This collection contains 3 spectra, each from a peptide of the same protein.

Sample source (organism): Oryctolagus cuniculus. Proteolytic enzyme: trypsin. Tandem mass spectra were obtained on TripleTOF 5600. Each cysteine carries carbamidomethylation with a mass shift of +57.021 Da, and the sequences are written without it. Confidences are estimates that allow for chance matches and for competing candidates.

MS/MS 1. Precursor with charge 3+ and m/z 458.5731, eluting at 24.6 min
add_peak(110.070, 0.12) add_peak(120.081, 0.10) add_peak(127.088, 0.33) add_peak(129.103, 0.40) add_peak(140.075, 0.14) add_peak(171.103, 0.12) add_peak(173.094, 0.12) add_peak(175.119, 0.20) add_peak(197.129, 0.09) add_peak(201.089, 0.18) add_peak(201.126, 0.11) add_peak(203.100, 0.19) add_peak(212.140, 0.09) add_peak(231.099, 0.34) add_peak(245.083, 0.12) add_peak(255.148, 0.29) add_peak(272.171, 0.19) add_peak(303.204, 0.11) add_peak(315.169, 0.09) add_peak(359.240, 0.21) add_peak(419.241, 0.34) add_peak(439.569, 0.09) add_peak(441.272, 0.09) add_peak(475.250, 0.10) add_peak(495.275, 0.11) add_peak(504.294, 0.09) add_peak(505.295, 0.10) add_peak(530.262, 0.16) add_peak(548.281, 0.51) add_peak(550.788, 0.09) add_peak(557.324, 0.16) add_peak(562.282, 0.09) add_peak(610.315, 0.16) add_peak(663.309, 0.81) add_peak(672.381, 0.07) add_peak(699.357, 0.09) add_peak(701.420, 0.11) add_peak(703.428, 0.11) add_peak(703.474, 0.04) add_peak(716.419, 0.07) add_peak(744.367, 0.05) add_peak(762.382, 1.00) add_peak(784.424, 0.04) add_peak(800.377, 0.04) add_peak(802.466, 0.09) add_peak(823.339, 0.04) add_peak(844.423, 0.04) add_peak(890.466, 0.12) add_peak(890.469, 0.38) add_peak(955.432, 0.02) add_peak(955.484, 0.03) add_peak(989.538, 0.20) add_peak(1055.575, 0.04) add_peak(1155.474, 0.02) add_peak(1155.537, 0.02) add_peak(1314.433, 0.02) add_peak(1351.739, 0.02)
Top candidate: GPTEVKVDEFPR
Estimated confidence: almost certain, 99%
Interpreted peaks:
762.382 → y6+
663.309 → y5+
548.281 → y4+
890.469 → y7+
231.099 → internal-TE
419.241 → y3+
127.088 → a2+
255.148 → y2-NH3+
175.119 → y1+
989.538 → y8+
272.171 → y2+
610.315 → y10++
495.275 → y8++
120.081 → imm(F)
439.569 → y11+++
550.788 → y9-H2O++
744.367 → y6-H2O+
955.484 → b9+

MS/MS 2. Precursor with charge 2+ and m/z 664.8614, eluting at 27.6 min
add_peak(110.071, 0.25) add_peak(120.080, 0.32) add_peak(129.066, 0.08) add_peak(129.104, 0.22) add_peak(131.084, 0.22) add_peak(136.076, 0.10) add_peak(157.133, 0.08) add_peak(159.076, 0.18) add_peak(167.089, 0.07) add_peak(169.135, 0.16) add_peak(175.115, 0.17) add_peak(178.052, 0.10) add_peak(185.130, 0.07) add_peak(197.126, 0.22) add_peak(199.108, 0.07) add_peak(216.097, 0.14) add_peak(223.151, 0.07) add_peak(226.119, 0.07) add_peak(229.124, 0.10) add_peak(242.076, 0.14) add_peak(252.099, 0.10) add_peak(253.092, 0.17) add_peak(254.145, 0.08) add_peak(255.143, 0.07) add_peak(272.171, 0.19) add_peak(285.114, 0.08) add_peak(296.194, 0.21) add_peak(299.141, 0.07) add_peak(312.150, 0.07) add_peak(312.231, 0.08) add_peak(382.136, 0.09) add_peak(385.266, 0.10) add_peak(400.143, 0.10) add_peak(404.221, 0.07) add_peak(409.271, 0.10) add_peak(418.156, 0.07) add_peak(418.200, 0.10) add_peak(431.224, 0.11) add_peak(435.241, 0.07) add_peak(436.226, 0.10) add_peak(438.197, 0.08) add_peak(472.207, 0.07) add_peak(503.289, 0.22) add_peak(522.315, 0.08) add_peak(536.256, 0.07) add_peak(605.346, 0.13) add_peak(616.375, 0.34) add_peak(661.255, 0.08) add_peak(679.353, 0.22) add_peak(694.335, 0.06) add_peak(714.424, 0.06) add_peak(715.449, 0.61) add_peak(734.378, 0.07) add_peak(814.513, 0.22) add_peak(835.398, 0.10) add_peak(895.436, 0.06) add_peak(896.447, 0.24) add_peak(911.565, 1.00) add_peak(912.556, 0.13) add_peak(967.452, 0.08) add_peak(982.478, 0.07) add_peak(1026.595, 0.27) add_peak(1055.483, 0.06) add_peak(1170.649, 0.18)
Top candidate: SAGSDPVVIVSAAR
Estimated confidence: almost certain, 99%
Interpreted peaks:
911.565 → y9+
715.449 → y7+
616.375 → y6+
1026.595 → y10+
503.289 → y5+
814.513 → y8+
296.194 → internal-PVV
1170.649 → y12+
159.076 → b2+
216.097 → b3+
400.143 → b5-H2O+
285.114 → b4-H2O+
404.221 → y4+
418.156 → b5+

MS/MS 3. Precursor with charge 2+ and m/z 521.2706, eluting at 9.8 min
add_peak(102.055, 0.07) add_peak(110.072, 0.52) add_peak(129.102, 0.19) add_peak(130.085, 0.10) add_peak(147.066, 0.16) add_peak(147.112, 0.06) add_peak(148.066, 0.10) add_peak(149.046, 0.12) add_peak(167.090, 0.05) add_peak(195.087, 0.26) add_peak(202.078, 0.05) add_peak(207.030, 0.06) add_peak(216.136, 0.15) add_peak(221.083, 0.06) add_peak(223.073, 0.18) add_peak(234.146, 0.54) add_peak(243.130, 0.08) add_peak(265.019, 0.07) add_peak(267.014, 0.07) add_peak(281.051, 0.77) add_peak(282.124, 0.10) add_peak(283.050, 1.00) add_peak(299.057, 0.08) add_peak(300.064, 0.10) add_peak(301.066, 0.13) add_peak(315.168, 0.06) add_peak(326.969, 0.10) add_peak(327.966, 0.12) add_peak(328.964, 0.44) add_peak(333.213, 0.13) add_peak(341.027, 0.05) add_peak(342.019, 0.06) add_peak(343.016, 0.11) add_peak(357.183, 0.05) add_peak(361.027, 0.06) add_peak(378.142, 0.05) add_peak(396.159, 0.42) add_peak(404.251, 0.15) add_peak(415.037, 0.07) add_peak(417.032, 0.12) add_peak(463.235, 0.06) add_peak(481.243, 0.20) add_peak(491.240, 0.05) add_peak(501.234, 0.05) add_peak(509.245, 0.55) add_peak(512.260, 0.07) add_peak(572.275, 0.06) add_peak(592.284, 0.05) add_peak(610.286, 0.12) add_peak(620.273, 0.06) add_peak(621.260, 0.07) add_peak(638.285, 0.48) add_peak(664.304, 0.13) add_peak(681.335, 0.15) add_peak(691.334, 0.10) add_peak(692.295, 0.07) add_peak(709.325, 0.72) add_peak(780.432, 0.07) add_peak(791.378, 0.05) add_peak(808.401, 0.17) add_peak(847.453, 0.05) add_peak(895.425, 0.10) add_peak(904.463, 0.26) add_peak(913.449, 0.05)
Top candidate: HGSNLEAVSK
Estimated confidence: almost certain, 99%
Interpreted peaks:
709.325 → b7+
509.245 → b5+
234.146 → y2+
110.072 → imm(H)
638.285 → b6+
396.159 → b4+
904.463 → y9+
195.087 → b2+
129.102 → y1-H2O+
808.401 → b8+
404.251 → y4+
681.335 → a7+
216.136 → y2-H2O+
333.213 → y3+
130.085 → y1-NH3+
282.124 → b3+
895.425 → b9+
692.295 → b7-NH3+
512.260 → prec-H2O++
621.260 → b6-NH3+
102.055 → imm(E)
315.168 → internal-SNL
620.273 → b6-H2O+
147.112 → y1+
491.240 → b5-H2O+
167.090 → a2+
791.378 → b8-NH3+
847.453 → y8+

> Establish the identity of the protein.
Acetyl-CoA acetyltransferase 2 (ACAT2, G1T671).

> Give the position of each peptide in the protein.
SAGSDPVVIVSAAR (2-15), GPTEVKVDEFPR (212-223), HGSNLEAVSK (224-233).

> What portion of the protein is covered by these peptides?
The peptides cover 36 of the 397 residues, i.e. 9%.